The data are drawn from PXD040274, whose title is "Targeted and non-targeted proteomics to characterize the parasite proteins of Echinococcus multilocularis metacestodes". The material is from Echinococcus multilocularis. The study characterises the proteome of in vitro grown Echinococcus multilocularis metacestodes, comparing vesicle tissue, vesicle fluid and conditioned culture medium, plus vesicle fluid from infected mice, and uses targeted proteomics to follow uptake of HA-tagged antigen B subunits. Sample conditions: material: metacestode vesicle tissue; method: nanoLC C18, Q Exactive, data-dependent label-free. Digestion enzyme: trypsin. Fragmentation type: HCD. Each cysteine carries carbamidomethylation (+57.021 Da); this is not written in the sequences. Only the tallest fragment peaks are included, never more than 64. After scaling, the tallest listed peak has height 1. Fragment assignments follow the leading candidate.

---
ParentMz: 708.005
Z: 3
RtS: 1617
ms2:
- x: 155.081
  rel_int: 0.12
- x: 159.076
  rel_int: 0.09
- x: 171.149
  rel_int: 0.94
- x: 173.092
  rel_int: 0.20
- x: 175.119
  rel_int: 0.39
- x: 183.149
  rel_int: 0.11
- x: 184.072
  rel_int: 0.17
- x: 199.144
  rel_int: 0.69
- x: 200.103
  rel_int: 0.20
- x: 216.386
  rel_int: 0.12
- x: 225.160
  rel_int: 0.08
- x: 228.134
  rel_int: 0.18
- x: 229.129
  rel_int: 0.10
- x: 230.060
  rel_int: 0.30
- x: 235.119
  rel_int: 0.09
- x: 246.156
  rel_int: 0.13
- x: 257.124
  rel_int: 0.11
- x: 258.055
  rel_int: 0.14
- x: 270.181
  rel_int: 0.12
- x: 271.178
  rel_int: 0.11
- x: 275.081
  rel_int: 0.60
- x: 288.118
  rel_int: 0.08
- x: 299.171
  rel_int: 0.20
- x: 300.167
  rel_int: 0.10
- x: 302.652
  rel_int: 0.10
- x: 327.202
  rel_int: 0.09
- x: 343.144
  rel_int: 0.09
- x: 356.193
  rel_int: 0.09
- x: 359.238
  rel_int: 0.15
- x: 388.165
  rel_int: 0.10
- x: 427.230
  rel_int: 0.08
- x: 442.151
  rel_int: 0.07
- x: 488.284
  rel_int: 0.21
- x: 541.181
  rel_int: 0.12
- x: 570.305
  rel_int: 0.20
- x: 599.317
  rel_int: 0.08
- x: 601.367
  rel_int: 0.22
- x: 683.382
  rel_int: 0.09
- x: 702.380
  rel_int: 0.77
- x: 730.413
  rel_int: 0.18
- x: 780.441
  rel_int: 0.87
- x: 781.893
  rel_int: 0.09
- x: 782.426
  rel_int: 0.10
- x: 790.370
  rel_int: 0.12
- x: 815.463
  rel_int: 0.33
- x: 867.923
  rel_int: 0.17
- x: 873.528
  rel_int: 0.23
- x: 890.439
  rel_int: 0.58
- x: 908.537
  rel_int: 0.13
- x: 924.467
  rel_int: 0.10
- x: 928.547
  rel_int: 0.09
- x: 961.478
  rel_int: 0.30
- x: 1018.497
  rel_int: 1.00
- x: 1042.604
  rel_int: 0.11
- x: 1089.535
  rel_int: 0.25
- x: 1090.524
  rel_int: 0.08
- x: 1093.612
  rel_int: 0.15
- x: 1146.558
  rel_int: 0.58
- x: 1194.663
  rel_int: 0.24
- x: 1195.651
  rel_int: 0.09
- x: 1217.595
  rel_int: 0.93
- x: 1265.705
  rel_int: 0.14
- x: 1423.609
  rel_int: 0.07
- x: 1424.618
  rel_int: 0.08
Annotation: 175.119 y1, 570.305 y4, 683.382 y5, 780.441 y6, 908.537 y7, 1093.612 y9, 1194.663 y10, 1265.705 y11, 781.893 y13^2, 867.923 y15^2, 924.467 y16^2, 275.081 b2, 388.165 b3, 258.055 b2-NH3
Putative peptide: CNIGDCHATGQKPITFFR
Confidence in the match: 0.99
Could also be: nothing close
Modified residues: only the fixed ones
Formula: C91H140N28O27S2
Monoisotopic mass: 2120.9884 Da
Bond coverage: 11 of 17
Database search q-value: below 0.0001
From protein: alanine transaminase (EmuJ_000317500, A0A068XV98)
Protein positions: 99-116
Taxon: Echinococcus multilocularis
Precursor neutral mass: 2120.993 Da